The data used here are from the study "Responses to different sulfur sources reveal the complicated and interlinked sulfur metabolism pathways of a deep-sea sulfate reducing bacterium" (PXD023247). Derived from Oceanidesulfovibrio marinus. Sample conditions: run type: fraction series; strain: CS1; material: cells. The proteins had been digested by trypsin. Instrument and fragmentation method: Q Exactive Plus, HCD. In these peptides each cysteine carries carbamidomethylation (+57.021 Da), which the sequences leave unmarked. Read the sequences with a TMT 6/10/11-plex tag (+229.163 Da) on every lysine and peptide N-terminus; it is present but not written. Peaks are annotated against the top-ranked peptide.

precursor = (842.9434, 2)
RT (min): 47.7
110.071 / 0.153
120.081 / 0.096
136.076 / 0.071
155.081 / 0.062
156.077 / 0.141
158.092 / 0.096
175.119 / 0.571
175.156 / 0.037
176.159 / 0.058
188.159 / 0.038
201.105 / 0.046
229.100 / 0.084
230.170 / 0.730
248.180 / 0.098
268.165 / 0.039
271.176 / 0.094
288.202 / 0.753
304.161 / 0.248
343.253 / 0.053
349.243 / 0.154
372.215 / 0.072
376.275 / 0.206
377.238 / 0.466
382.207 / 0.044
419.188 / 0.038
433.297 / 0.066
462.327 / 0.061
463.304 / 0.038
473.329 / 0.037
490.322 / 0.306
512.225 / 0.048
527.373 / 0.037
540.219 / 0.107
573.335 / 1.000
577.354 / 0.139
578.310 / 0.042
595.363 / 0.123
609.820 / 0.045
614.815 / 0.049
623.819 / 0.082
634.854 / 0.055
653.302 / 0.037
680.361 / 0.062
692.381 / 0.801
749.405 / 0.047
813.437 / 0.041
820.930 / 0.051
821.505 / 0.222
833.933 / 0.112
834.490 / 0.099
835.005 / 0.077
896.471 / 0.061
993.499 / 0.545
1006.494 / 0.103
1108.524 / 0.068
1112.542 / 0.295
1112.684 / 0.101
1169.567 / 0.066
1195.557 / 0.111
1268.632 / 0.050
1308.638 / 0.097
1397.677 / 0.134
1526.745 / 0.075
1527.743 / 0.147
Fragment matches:
  175.119 y1 +R
  288.202 y2 +I
  573.335 y5 +GVE
  993.499 y9
  1108.524 y10 +N(+0.98)
  1195.557 y11 +S
  1308.638 y12 +L
  377.238 b1 +F
  490.322 b2 +L
  577.354 b3 +S
  692.381 b4 +N(+0.98)
  749.405 b5 +G
  896.471 b6 +F
  1112.542 b8 +TD
  1169.567 b9 +G
  1268.632 b10 +V
  1397.677 b11 +E
  158.092 y1-NH3
  271.176 y2-NH3
  349.243 a1
  462.327 a2
  833.933 p-H2O^2
  120.081 imm(F)
  230.170 cleaved tag
Assignment: FLSN(+0.98)GFTDGVEIR
Certainty: tentative
Could also be: FLSN(+0.98)GFTDGVELR (tentative)